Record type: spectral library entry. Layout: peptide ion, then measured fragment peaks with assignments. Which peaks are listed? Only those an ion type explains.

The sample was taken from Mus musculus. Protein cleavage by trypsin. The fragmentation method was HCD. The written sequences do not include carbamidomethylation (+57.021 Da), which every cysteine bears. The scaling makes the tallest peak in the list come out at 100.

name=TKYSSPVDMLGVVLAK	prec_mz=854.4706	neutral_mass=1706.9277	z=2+
104.053[4] (immonium M)
129.102[100] (y1-H2O)
130.086[9] (y1-NH3)
136.076[21] (immonium Y)
143.118[4] (internal LG-CO)
147.113[13] (y1)
171.113[9] (internal LG)
185.092[5] (internal SP)
185.128[7] (internal LA)
200.140[4] (y2-H2O)
201.123[5] (y2-NH3)
212.140[11] (b2-H2O)
218.150[17] (y2)
230.150[49] (b2)
270.181[6] (internal LGV)
312.155[8] (internal PVD)
331.234[14] (y3)
375.203[11] (b3-H2O)
393.213[22] (b3)
430.302[14] (y4)
443.196[4] (internal PVDM)
480.245[9] (b4)
549.267[6] (b5-H2O)
556.279[5] (internal PVDML)
567.278[9] (b5)
571.336[6] (y11 2+)
586.392[13] (y6)
613.302[6] (internal PVDMLG)
699.478[5] (y7)
803.946[4] (y15 2+)
830.515[8] (y8)
945.544[7] (y9)
1141.665[37] (y11)
1179.569[4] (b11)
1228.698[10] (y12)
1278.642[6] (b12)
1315.727[18] (y13)
1478.793[16] (y14)
Posterior probability: 99%

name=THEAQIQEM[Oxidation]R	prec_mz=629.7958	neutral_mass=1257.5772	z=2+
101.071[7] (immonium Q)
110.072[16] (immonium H)
175.119[14] (y1)
211.119[11] (a2)
221.103[6] (b2-H2O)
239.114[100] (b2)
258.108[3] (internal QE)
258.156[7] (y2-CH4SO)
267.109[8] (internal HE)
322.153[10] (y2)
350.146[8] (b3-H2O)
368.156[29] (b3)
439.195[7] (b4)
515.257[7] (y4-CH4SO)
547.273[12] (y9-CH4SO 2+)
567.253[8] (b5)
579.270[18] (y9 2+)
597.797[23] (p-CH4SO 2+)
620.794[3] (p-H2O 2+)
692.338[4] (y5)
756.399[8] (y6-CH4SO)
820.397[4] (y6)
827.436[30] (y7-CH4SO)
891.436[22] (y7)
956.479[50] (y8-CH4SO)
1020.476[32] (y8)
Posterior probability: 99%

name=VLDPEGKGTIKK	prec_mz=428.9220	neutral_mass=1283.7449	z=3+
102.055[4] (immonium E)
129.102[40] (y1-H2O)
130.086[14] (y1-NH3)
147.113[23] (y1)
185.092[7] (internal DP-CO)
185.165[54] (a2)
186.124[3] (internal GK)
199.108[9] (internal PE-CO)
201.123[6] (internal LD-CO)
213.087[5] (internal DP)
213.160[12] (b2)
227.103[13] (internal PE)
229.118[6] (internal LD)
257.197[2] (y2-H2O)
275.208[7] (y2)
284.124[2] (internal PEG)
324.119[2] (internal DPE-H2O)
328.187[4] (b3)
342.130[4] (internal DPE)
366.242[3] (y7 2+)
412.219[5] (internal PEGK)
421.758[5] (y8-H2O 2+)
430.764[3] (y8 2+)
470.285[13] (y9-H2O 2+)
479.290[100] (y9 2+)
527.799[5] (y10-H2O 2+)
528.351[2] (y5-H2O)
536.804[23] (y10 2+)
546.361[9] (y5)
570.289[2] (internal PEGKGT)
593.346[9] (y11 2+)
674.456[2] (y6)
713.467[2] (y7-H2O)
731.478[18] (y7)
842.511[2] (y8-H2O)
860.521[8] (y8)
957.573[8] (y9)
Posterior probability: 99%

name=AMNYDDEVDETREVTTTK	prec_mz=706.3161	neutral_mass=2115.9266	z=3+
102.055[5] (immonium E)
104.053[16] (immonium M)
129.102[28] (y1-H2O)
130.086[14] (y1-NH3)
136.076[38] (immonium Y)
147.113[21] (y1)
175.090[100] (a2)
203.085[34] (b2)
230.150[6] (y2-H2O)
231.061[6] (internal DD)
245.077[8] (internal DE)
246.090[10] (internal MN)
248.160[23] (y2)
250.118[38] (internal NY-CO)
278.113[13] (internal NY)
317.127[20] (b3)
349.208[17] (y3)
360.103[8] (internal DDE)
450.256[15] (y4)
468.262[6] (y8 2+)
532.782[9] (y9 2+)
590.295[11] (y10 2+)
639.830[13] (y11 2+)
695.346[6] (y12-H2O 2+)
704.351[17] (y12 2+)
761.865[31] (y13 2+)
810.373[5] (y14-H2O 2+)
819.377[38] (y14 2+)
900.909[26] (y15 2+)
935.519[5] (y8)
949.420[14] (y16-NH3 2+)
957.930[30] (y16 2+)
1064.557[7] (y9)
1179.585[10] (y10)
1278.651[5] (y11)
Posterior probability: 99%